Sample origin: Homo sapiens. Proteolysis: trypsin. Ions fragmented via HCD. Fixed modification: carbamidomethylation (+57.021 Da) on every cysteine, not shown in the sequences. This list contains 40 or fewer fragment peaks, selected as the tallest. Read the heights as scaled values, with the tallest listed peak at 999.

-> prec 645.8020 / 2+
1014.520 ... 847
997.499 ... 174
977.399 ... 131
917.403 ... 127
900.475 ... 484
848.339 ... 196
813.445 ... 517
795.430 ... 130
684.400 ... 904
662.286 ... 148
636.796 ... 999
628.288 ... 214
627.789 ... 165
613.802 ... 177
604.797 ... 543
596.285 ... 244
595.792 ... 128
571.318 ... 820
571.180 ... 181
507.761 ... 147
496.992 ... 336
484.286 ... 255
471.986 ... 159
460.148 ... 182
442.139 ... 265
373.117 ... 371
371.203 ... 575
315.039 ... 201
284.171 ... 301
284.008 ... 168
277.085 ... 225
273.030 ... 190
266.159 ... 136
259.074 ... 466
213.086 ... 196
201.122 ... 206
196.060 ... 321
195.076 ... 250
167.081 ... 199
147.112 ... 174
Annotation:
147.11  y(1)
284.17  y(2)
371.20  y(3)
484.29  y(4)
571.32  y(5)
684.40  y(6)
813.45  y(7)
900.48  y(8)
1014.52  y(9)
507.76  y(9)^2+
277.09  b(2)
266.16  y(2)-H2O
795.43  y(7)-H2O
997.50  y(9)-NH3
213.09  b(2)-CH4SO
259.07  b(2)-H2O
373.12  b(3)-H2O
460.15  b(4)-H2O
613.80  precursor-CH4SO^2+
636.80  precursor-H2O^2+
201.12  LS internal
Match: EM[Oxidation]NSELSLSHK - 99%
Calculated mass: 1289.5922 Da | Error: -2.1 ppm | Share of listed intensity explained: 67% | Bond coverage: 9 of 10 | Measured neutral mass: 1289.589 Da | Order taken from the database: E1-M2